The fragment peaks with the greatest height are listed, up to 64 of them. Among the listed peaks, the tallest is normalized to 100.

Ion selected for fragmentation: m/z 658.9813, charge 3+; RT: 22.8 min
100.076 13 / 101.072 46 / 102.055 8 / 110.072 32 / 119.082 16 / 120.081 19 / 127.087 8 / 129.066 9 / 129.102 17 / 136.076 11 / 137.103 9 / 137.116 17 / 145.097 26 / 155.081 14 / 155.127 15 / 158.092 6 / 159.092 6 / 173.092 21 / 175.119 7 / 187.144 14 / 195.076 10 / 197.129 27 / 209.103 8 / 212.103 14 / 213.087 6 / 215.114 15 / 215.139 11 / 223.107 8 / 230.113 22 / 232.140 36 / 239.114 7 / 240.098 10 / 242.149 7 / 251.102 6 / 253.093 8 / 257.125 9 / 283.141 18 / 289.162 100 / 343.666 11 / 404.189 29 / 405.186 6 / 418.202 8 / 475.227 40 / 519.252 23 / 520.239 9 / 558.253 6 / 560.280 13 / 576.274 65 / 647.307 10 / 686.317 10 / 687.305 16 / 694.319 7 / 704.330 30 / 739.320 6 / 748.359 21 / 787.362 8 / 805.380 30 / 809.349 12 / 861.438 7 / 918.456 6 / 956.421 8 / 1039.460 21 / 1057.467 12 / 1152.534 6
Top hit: ATQQQHDFTLTQTAD[Carbamidomethyl]GR
Estimated confidence: more likely than not, 70%
Alternative assignments: none found
Measured neutral mass: 1973.922 Da
Explained peaks: immonium Q 101.072, immonium H 110.072, immonium F 120.081, a2 145.097, b2-H2O 155.081, y1-NH3 158.092, b2 173.092, y1 175.119, internal TL-CO 187.144, internal TL-H2O 197.129, internal TQ-H2O 212.103, y2-NH3 215.114, internal TL 215.139, internal TQ 230.113, y2 232.140, internal HD 253.093, internal QQ 257.125, b3-H2O 283.141, y6-H2O 2+ 343.666, y3 404.189, b7 2+ 405.186, y4 475.227, b9-H2O 2+ 520.239, y5 576.274, y6-H2O 686.317, y6-NH3 687.305, b6 694.319, y6 704.330, y7-H2O 787.362, y7 805.380, b7 809.349, y8 918.456, b8 956.421, b9-H2O 1039.460, b9 1057.467, b10-H2O 1152.534

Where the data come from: The biological source of the sample is Homo sapiens. Sample conditions: strain: HEK293T; material: nuclear extract pull-down; extract: mononucleosome pull-down, in-gel digest; bait: H2AK119ub1 mononucleosome and unmodified H2A mononucleosome mixed. The digesting enzyme was trypsin. For these measurements the instrument was Q Exactive and fragmentation was done by HCD.